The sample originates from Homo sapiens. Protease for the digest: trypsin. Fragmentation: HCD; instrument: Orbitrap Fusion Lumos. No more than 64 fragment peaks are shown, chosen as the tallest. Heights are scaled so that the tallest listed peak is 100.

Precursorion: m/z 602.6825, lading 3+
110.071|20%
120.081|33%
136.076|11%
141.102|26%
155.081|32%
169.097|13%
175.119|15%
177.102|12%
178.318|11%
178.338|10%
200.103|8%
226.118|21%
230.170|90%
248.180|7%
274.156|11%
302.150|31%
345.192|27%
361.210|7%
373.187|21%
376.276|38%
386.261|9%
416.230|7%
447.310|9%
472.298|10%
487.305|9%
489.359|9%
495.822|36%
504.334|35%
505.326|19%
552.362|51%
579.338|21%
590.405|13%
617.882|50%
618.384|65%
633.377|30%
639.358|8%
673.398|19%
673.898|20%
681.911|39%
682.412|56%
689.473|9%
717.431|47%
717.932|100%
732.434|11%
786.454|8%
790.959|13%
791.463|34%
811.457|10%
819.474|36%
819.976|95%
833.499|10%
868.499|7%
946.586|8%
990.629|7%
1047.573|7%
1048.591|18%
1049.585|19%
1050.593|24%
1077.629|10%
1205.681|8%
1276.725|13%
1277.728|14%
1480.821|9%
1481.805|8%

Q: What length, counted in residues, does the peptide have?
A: 13 residues in total.

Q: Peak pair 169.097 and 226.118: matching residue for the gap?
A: The difference is 57.021, which corresponds to glycine (G), residue mass 57.021.

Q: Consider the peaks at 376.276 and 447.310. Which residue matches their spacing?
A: Here the gap is 71.034, a match for alanine (A) with its residue mass of 71.037.

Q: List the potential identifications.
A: APGFAQMLK(+229.16)EGAK(+229.16) 0.99

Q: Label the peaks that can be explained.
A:
* 120.081 = imm F
* 141.102 = a2
* 169.097 = b2
* 226.118 = b3
* 230.170 = cleaved tag
* 302.150 = int. PGF
* 345.192 = a4
* 373.187 = b4
* 376.276 = y1
* 447.310 = y2
* 487.305 = y3-NH3
* 495.822 = y5(2+)
* 504.334 = y3
* 552.362 = y6(2+)
* 617.882 = y7(2+)
* 618.384 = y7(2+) isotope
* 633.377 = y4
* 673.398 = y8-NH3(2+)
* 673.898 = y8-NH3(2+) isotope
* 681.911 = y8(2+)
* 682.412 = y8(2+) isotope
* 717.431 = y9(2+)
* 790.959 = y10(2+)
* 819.474 = y11(2+)
* 990.629 = y5

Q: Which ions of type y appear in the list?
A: y1, y2, y3, y4, y5, y6, y7, y8, y9, y10 and y11.